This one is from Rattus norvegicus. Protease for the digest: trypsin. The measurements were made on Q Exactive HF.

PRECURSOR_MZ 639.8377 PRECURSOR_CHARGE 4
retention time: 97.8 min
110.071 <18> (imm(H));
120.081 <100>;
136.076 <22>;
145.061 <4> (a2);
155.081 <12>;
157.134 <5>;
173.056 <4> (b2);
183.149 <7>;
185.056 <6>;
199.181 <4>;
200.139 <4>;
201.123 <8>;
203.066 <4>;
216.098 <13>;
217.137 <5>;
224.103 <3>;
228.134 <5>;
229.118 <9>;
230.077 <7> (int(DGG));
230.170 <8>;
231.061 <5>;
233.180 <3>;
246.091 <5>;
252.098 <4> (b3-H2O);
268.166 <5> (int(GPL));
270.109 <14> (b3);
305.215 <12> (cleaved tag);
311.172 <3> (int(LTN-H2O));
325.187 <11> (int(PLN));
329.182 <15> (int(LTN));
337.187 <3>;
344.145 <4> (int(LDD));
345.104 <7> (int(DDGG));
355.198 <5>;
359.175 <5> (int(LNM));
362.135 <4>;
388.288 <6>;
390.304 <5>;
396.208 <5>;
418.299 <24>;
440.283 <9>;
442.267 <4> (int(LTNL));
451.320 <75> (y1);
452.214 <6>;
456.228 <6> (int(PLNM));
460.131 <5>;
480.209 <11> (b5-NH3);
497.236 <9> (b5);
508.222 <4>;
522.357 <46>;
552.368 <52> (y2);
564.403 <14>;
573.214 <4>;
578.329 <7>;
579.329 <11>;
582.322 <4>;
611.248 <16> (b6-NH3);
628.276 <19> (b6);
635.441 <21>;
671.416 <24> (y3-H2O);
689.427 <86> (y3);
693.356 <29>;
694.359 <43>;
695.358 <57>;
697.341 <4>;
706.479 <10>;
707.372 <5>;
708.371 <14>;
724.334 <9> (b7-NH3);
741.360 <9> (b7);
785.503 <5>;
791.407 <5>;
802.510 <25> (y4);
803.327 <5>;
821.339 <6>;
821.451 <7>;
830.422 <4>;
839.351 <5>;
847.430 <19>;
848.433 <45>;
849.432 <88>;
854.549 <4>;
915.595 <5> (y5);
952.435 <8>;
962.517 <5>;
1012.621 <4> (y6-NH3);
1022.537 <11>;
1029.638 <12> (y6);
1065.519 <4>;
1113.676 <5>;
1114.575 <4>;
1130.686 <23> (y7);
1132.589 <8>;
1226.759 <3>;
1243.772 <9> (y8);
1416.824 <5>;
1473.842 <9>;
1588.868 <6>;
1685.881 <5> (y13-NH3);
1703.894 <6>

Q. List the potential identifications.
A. DGPLNMILDDGGDLTNLIHTK(tmtpro) (confidence 99%)

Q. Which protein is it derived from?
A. Adenosylhomocysteinase (Ahcy, P10760), residues 122 to 142.